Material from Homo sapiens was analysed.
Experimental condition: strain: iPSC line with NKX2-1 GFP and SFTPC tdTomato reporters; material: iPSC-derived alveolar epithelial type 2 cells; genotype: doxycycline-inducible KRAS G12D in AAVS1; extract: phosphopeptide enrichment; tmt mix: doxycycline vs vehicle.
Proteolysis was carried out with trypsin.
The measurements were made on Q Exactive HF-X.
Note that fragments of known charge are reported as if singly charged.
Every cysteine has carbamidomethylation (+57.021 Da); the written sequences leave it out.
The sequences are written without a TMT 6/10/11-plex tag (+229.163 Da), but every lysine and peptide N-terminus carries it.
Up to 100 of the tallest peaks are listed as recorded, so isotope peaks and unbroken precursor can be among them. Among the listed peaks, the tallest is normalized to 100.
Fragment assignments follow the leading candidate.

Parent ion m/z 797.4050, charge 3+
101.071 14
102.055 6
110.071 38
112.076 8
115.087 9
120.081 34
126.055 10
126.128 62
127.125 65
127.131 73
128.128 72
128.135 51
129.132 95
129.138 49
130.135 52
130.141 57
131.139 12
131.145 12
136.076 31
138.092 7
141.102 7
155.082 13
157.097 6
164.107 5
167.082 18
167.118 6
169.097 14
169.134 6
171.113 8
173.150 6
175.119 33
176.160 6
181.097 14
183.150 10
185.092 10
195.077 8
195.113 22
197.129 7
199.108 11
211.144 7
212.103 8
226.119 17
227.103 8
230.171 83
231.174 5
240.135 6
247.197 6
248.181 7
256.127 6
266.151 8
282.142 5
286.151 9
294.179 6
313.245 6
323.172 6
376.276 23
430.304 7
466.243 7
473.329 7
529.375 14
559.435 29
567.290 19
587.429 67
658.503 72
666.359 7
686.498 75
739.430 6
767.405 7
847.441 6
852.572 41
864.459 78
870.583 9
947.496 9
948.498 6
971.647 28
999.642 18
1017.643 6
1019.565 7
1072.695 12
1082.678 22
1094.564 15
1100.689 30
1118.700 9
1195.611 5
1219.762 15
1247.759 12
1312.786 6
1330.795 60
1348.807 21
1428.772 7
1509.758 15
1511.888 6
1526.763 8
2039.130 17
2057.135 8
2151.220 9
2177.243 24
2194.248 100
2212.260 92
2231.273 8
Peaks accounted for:
175.119 → y1
466.243 → y3
567.290 → y4
666.359 → y5
767.405 → y6
864.459 → y7
587.429 → b1
686.498 → b2
870.583 → b4
1017.643 → b5
1526.763 → b8
286.151 → y2-NH3
947.496 → y8-H3PO4
1094.564 → y9-H3PO4
852.572 → b4-H2O
999.642 → b5-H2O
1100.689 → b6-H3PO4
1247.759 → b7-H3PO4
1428.772 → b8-H3PO4
559.435 → a1
658.503 → a2
1195.611 → precursor²⁺
101.071 → Imm-Q
120.081 → Imm-F
136.076 → Imm-Y
230.171 → cleaved tag
126.128 → reporter
127.125 → reporter
127.131 → reporter
128.128 → reporter
128.135 → reporter
129.132 → reporter
129.138 → reporter
130.135 → reporter
130.141 → reporter
131.139 → reporter
131.145 → reporter
231.174 → cleaved tag 13C
948.498 → y8-H3PO4 13C
Best hit: KVPSFT[+79.9663]FT[+79.9663]PTVTYQR 90%; KVPS[+79.9663]FTFT[+79.9663]PTVTYQR 10%
Mods: phosphorylation on T6 and phosphorylation on T8; Elemental formula: C99[13C]8H168N22[15N]2O33P2; Theoretical neutral mass: 2389.1890 Da; Matched intensity: 60%; Cleavages seen: 10 of 14; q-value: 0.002; Organism: Homo sapiens; Order not shown by the fragments: P3-S4, T6-T8, Y13-Q14